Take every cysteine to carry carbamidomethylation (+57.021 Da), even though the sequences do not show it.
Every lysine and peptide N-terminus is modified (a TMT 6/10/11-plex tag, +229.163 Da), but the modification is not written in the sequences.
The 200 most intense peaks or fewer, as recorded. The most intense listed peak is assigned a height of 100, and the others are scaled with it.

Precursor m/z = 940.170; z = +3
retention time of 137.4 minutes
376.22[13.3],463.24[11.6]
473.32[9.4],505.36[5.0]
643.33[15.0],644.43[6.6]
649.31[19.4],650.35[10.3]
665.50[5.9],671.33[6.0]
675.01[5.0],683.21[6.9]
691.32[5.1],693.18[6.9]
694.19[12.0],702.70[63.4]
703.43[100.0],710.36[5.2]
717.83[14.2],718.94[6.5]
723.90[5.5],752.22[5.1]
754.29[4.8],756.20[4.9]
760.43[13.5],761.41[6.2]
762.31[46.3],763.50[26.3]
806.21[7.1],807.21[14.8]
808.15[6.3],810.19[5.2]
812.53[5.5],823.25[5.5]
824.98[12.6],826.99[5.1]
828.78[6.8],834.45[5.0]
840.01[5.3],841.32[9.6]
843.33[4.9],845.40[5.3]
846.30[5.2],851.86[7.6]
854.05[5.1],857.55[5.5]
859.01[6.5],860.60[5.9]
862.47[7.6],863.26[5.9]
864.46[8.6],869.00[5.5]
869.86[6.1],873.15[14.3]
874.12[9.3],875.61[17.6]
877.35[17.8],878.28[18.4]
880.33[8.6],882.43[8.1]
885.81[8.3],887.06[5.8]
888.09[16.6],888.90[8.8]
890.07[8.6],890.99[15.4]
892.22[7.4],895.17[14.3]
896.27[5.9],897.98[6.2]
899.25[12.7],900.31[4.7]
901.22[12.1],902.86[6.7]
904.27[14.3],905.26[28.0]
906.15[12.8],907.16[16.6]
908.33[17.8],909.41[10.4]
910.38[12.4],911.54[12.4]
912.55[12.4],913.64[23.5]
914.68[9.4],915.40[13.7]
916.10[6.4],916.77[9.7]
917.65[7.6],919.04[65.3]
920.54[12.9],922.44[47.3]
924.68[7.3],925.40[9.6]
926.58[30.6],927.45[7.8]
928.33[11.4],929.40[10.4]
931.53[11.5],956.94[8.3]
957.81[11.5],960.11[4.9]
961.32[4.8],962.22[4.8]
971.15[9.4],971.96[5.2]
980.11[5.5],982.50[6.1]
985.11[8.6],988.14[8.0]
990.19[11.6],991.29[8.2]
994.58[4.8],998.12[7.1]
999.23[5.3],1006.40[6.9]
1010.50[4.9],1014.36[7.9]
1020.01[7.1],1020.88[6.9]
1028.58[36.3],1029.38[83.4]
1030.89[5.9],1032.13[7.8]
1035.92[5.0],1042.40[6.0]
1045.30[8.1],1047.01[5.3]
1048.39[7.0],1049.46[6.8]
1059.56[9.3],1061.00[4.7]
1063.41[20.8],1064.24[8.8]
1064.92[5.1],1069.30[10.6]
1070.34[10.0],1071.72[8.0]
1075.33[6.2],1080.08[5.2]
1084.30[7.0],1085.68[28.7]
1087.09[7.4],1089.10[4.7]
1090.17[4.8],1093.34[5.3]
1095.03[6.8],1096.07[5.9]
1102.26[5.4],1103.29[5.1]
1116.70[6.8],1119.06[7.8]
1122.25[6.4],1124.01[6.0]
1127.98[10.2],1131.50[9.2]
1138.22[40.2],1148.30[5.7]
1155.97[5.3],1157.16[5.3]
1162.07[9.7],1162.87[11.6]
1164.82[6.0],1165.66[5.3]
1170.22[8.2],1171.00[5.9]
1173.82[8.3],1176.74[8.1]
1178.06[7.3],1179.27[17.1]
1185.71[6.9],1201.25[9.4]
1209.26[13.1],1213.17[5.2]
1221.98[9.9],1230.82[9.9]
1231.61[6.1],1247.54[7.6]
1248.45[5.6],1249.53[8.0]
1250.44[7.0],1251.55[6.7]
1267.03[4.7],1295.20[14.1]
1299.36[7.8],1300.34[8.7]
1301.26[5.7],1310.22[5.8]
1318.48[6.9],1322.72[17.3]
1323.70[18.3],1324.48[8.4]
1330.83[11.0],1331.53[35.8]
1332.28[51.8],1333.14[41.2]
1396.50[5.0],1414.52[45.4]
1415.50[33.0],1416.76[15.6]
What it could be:
  GYNENVYTEDGKLDIWSK | confident, 99%
Modified residues: only the fixed ones | Molecular formula: C119[13C]12H199N26[15N]3O39 | Theoretical neutral mass: 2817.4794 Da | Bond coverage: 13 of 17 | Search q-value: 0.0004 | Neutral mass: 2817.488 Da | Order taken from the database: G1-N3, G11-L13
Peak annotations: 1029.38 is b14++ | 762.31 is y4 | 1414.52 is b10 | 1415.50 is b10 isotope | 1085.68 is b15++ | 763.50 is y4 isotope | 1063.41 is y14++ | 649.31 is y3 | 877.35 is y5 | 875.61 is y11++ | 807.21 is b5 | 760.43 is y9++ | 376.22 is y1 | 824.98 is y10++ | 463.24 is y2 | 1069.30 is b7 | 1127.98 is y15++ | 1221.98 is b17++ | 956.94 is y12++ | 693.18 is b4 | 808.15 is b5 isotope

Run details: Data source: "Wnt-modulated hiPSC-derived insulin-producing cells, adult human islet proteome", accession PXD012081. The sample was taken from Homo sapiens. Experimental condition: run type: fraction series; material: hiPSC-derived pancreatic endocrine cells and adult pancreatic islets (mixed in TMT pool); extract: basic pH reversed-phase peptide fraction. Digestion protease: trypsin. Fragmentation: CID; instrument: Orbitrap Fusion. Fragments were measured at unit resolution, so match them within 0.5 m/z.